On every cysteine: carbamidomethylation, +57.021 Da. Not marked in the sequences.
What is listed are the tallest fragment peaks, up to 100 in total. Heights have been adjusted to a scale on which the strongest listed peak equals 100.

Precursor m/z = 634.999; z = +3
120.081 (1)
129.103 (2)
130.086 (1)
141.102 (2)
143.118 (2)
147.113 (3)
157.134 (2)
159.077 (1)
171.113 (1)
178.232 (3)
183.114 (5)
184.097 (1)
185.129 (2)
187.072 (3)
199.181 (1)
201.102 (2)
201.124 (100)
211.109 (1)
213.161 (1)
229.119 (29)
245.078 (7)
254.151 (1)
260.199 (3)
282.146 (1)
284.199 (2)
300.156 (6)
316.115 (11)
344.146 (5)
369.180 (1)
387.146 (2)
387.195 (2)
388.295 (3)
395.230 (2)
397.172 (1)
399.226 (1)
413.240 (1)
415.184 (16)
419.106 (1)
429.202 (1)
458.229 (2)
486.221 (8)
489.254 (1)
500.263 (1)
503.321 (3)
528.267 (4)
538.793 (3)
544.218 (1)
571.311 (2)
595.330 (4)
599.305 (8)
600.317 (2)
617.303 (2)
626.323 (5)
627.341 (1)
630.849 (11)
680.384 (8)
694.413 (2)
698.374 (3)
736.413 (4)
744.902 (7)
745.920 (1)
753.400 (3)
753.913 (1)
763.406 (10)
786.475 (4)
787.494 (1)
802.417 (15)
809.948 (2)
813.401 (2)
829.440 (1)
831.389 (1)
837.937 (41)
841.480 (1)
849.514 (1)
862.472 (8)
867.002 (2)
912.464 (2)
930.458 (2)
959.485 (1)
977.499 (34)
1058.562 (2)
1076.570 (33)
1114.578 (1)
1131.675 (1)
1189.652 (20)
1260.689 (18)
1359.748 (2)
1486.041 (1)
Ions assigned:
147.11	y1 +K
260.20	y2 +L
388.30	y3 +K
503.32	y4 +D
763.41	y6 +ME
862.47	y7 +V
977.50	y8 +D
489.25	y8^2+
1076.57	y9 +V
538.79	y9^2+
1189.65	y10 +L
595.33	y10^2+
1260.69	y11 +A
630.85	y11^2+
1359.75	y12 +V
680.38	y12^2+
744.90	y13^2+ +E
802.42	y14^2+ +D
837.94	y15^2+ +A
229.12	b2 +DL
300.16	b3 +A
415.18	b4 +D
129.10	y1-H2O
130.09	y1-NH3
959.49	y8-H2O
1058.56	y9-H2O
211.11	b2-H2O
282.15	b3-H2O
397.17	b4-H2O
201.12	a2
143.12	int(VA-CO)
157.13	int(LA-CO)
159.08	int(AD-CO)
171.11	int(VA)
185.13	int(LA)
187.07	int(AD)
213.16	int(LV)
245.08	int(DE)
284.20	int(VAL)
316.12	int(ADE)
344.15	int(DEV)
399.23	int(ALVD)
413.24	int(EVAL)
429.20	int(LADE)
Sequence: DLADEVALVDVMEDKLK, secure
Molecular formula: C82H139N19O30S
Calculated monoisotopic mass: 1901.9656 Da
Share of listed intensity explained: 81%
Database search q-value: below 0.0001

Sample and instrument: The sample was digested using trypsin. Instrument = Orbitrap Fusion Lumos; fragmentation = HCD.